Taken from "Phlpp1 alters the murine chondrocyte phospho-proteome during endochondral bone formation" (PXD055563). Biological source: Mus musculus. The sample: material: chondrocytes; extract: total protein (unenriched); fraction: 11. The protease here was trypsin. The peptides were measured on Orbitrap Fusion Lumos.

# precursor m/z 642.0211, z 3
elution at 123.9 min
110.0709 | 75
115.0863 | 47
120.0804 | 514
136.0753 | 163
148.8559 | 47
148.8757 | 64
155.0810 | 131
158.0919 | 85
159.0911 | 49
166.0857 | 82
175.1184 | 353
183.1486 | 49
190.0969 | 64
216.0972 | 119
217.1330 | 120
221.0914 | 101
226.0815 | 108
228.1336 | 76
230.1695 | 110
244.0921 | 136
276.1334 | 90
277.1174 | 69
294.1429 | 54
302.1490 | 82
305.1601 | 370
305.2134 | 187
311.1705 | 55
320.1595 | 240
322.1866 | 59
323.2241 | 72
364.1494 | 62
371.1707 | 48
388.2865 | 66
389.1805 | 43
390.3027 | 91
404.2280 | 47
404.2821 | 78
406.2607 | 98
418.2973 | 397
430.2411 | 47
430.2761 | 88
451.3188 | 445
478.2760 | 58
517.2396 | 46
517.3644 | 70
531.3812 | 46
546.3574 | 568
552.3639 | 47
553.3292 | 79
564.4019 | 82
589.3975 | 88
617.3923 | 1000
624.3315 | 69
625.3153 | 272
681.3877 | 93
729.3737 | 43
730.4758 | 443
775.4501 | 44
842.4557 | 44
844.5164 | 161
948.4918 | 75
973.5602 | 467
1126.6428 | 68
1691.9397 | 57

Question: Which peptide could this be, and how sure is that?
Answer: [+304.2071]-IQAINEIGVGPFSQF [almost certain, 99%]

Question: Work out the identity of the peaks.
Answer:
immonium F: 120.08
int(GP): 155.08
y1: 166.09
int(SQ): 216.10
int(NE-H2O): 226.08
int(IN): 228.13
int(NE): 244.09
y2-H2O: 276.13
y2-NH3: 277.12
y2: 294.14
int(GPF): 302.15
tag ion: 305.21
int(GVGP): 311.17
y3-NH3: 364.15
int(GPFS): 389.18
a1: 390.30
b1: 418.30
b2: 546.36
a3: 589.40
b3: 617.39
b4: 730.48
b5: 844.52
b6: 973.56
b8-NH3: 1126.64

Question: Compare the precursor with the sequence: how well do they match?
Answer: The calculated value is m/z 642.0215, and the resulting error is -0.6 ppm.